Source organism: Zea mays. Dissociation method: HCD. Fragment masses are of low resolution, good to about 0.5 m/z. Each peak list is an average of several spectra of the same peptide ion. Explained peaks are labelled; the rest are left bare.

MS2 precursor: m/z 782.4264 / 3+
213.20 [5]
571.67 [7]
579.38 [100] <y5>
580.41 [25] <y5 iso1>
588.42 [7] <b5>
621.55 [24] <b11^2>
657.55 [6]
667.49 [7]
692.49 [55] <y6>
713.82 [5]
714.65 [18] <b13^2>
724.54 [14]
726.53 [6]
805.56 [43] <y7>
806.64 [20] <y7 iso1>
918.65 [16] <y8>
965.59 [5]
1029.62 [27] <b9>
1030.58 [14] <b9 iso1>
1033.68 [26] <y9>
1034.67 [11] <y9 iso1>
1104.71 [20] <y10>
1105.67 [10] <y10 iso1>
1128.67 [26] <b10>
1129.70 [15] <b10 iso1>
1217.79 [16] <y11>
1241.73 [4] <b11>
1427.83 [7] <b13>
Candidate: RVGM(+15.99)QLEQAVLADLLIPSYGR (good)
Mods: oxidation on M4
Chemical formula: C103H173N29O31S
Intensity explained: 90%
Bond coverage: 9 of 20
Order taken from the database: R1-Q5, L6-A9, P17-R21